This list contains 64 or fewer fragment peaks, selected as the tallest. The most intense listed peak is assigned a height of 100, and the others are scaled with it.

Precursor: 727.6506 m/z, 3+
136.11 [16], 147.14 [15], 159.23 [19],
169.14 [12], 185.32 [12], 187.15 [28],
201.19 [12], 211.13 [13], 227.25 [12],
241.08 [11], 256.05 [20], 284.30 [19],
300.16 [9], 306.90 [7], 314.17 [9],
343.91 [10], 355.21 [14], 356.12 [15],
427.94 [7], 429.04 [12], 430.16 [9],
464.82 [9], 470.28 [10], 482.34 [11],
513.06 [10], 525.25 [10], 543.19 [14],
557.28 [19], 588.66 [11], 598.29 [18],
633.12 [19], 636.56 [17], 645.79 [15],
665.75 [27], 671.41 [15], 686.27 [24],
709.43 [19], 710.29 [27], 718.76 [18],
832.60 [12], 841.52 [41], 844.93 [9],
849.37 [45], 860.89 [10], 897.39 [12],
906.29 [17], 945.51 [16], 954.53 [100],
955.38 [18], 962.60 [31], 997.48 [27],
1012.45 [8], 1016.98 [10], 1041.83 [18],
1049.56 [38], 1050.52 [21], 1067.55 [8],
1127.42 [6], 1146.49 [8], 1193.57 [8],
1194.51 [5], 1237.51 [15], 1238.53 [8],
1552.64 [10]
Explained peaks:
y1+	147.14
y2+	284.30
y3+	470.28
y4+	557.28
y6+	849.37
y7+	962.60
y8+	1049.56
y8++	525.25
y10+	1237.51
y13+	1552.64
y14++	841.52
y15++	906.29
y16++	954.53
y17+++	665.75
y18++	1041.83
b2+	187.15
b2-H2O+	169.14
b3-H2O+	256.05
y5++ or b7++	343.91
y5+ or b7+	686.27
y7-NH3+ or y16-H2O++	945.51
imm(Y)	136.11
y8+ M+1	1050.52
y10+ M+1	1238.53
Call: VSSPEEGEEGMSLYESWHK [very strong]
Molecular formula: C94H137N23O35S | Cleavages seen: 14 of 18 | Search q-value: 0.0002 | Source protein: Glutamate carboxypeptidase 2 (naalad2, A0AB32T4W2) | Position in protein: 416-434 | Organism: Danio rerio | Stretches of unproven order: G7-E9, G10-M11, Y14-E15

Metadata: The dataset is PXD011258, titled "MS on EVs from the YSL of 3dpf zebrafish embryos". Species of origin: Danio rerio. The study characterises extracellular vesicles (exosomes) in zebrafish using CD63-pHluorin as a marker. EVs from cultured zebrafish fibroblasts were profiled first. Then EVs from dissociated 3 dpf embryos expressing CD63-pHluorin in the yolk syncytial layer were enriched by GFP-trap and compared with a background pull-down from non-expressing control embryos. The proteins had been digested by trypsin. These are HCD spectra acquired on LTQ Orbitrap. Fragment m/z values are accurate only to about 0.5.